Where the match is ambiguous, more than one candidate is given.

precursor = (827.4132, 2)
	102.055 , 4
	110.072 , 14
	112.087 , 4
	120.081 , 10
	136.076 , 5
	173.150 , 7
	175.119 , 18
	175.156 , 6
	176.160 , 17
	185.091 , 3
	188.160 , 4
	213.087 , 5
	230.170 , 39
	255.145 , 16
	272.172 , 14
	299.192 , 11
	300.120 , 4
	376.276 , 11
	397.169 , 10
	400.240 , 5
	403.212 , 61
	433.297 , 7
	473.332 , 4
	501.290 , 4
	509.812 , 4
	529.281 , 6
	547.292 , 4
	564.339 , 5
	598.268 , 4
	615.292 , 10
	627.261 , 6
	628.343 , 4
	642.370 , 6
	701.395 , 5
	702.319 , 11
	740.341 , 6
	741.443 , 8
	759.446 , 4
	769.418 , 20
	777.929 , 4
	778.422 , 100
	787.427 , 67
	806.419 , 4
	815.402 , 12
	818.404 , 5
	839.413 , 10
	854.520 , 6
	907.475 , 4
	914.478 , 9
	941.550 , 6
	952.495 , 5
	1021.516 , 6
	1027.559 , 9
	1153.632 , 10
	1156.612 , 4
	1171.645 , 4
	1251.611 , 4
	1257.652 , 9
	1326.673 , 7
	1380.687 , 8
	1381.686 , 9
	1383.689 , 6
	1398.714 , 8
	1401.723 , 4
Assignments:
102.06 imm. E
112.09 imm. R-NH3
175.12 y1
185.09 internal SP
213.09 internal PD
230.17 tag ion
255.15 y2-NH3
272.17 y2
300.12 internal SPD
397.17 b1
400.24 b2-H3PO4
403.21 y3
529.28 b3-H3PO4
598.27 y5-NH3
615.29 y5
627.26 b3
642.37 b4-H3PO4
702.32 y6
740.34 b4
778.42 parent-H3PO4^2
815.40 y7
818.40 parent-H2O^2
839.41 b5
854.52 b6-H3PO4
914.48 y8
941.55 b7-H3PO4
952.50 b6
1021.52 b7-H2O
1027.56 y9
1153.63 b9-H3PO4
1156.61 y10
1251.61 b9
1257.65 y11
Likeliest peptide: (+229.16)-S(+79.97)TELVLSPDMPR (prob. 99%)
PTMs: a TMT 6/10/11-plex tag on the N-terminus and phosphorylation on S1 | Molecular formula: C65[13C]4H118N16[15N]O25PS | Monoisotopic mass: 1652.8048 Da | Share of listed intensity explained: 61% | Bond coverage: 10 of 11 | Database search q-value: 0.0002 | Observed mass: 1652.812 Da | Order not fixed by the main ion series: P8-D9

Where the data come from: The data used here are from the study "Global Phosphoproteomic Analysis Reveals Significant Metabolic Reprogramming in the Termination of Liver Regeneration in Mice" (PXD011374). Sample from Mus musculus. Experimental condition: material: liver; extract: phosphopeptides (IMAC enrichment). enzyme=trypsin. Measured on Q Exactive Plus (HCD).